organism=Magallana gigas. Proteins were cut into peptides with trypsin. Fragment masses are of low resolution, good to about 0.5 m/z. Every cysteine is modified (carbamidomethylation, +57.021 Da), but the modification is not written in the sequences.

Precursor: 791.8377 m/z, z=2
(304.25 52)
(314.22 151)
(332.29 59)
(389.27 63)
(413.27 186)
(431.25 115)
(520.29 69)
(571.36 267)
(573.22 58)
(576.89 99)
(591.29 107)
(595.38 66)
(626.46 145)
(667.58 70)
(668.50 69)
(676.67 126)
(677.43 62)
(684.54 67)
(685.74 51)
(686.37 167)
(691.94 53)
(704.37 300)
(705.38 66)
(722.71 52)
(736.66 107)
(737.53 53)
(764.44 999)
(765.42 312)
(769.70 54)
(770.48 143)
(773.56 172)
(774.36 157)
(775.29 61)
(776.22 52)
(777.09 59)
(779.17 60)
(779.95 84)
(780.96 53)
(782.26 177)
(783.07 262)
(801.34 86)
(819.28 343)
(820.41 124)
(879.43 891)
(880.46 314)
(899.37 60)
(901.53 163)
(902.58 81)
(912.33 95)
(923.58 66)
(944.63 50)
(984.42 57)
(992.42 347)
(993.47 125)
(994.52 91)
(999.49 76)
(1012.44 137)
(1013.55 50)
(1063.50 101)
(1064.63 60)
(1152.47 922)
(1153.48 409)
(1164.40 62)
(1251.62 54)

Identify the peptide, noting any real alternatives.
DDTVCLDPFTDER 99%

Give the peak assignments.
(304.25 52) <?>
(314.22 151) <b3-H2O+>
(332.29 59) <b3+>
(389.27 63) <?>
(413.27 186) <b4-H2O+>
(431.25 115) <b4+>
(520.29 69) <y4+>
(571.36 267) <?>
(573.22 58) <b5-H2O+>
(576.89 99) <y9++>
(591.29 107) <b5+>
(595.38 66) <?>
(626.46 145) <y10++>
(667.58 70) <?>
(668.50 69) <?>
(676.67 126) <?>
(677.43 62) <?>
(684.54 67) <?>
(685.74 51) <?>
(686.37 167) <b6-H2O+>
(691.94 53) <?>
(704.37 300) <b6+>
(705.38 66) <b6+ isotope>
(722.71 52) <?>
(736.66 107) <?>
(737.53 53) <?>
(764.44 999) <y6+>
(765.42 312) <y6+ isotope>
(769.70 54) <?>
(770.48 143) <?>
(773.56 172) <?>
(774.36 157) <?>
(775.29 61) <?>
(776.22 52) <?>
(777.09 59) <?>
(779.17 60) <?>
(779.95 84) <?>
(780.96 53) <?>
(782.26 177) <?>
(783.07 262) <parent-H2O++>
(801.34 86) <b7-H2O+>
(819.28 343) <b7+>
(820.41 124) <b7+ isotope>
(879.43 891) <y7+>
(880.46 314) <y7+ isotope>
(899.37 60) <b8-NH3+>
(901.53 163) <?>
(902.58 81) <?>
(912.33 95) <?>
(923.58 66) <?>
(944.63 50) <?>
(984.42 57) <?>
(992.42 347) <y8+>
(993.47 125) <y8+ isotope>
(994.52 91) <?>
(999.49 76) <?>
(1012.44 137) <?>
(1013.55 50) <?>
(1063.50 101) <b9+>
(1064.63 60) <b9+ isotope>
(1152.47 922) <y9+>
(1153.48 409) <y9+ isotope>
(1164.40 62) <b10+>
(1251.62 54) <y10+>

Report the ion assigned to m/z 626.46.
The m/z 626.46 peak is y10++, meaning the last 10 residues (VCLDPFTDER), charge 2+.

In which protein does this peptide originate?
Protein sleepless (A0A8W8N454), residues 33 to 45; number of other genes with the same peptide: 2.

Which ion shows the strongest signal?
The identity of the m/z 764.44 peak is y6+: the last 6 residues (PFTDER), charge 1+.